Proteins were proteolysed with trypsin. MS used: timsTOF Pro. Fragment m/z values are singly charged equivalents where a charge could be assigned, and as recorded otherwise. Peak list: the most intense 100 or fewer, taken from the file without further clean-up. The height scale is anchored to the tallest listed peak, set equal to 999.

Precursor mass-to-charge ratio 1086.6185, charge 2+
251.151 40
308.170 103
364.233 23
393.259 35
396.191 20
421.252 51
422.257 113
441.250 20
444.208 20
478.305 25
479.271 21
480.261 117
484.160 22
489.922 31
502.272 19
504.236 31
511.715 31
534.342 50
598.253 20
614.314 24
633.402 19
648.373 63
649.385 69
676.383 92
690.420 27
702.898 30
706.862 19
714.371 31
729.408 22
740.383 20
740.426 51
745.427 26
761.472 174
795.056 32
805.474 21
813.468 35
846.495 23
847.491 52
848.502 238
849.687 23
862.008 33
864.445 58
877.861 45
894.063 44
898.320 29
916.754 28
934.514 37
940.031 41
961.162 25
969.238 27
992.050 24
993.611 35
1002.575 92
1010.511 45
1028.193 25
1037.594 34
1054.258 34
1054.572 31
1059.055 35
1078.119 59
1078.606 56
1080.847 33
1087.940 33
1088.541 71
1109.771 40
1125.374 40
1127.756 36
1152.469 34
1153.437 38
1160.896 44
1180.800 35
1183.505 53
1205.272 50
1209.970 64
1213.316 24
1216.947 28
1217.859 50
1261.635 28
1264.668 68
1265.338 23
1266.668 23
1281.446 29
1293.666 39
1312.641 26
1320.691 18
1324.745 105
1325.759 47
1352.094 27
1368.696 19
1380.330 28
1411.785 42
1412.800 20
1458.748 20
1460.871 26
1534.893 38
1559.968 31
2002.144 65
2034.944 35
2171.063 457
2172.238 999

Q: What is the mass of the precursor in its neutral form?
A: The calculation (m/z − 1.00728) × 2 returns 2171.222 Da.

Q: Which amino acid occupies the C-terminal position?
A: Residue: lysine (K).

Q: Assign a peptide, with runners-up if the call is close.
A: VAHILNISPPLNLNPVWFK
Confidence: 99%

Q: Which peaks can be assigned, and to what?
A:
2172.238	p
848.502	b8
761.472	b7
480.261	y3
1324.745	y11
308.170	b3
676.383	y5
2002.144	y17
648.373	b6
1078.119	p-NH3^2+
740.426	b14-NH3^2+
421.252	b4
534.342	b5
1325.759	y11 13C
1411.785	y12
940.031	b17^2+
393.259	a4
364.233	internal-HIL
1412.800	y12 13C

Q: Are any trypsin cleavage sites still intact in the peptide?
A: Missed cleavages: none.

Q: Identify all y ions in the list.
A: y3, y5, y11, y12 and y17.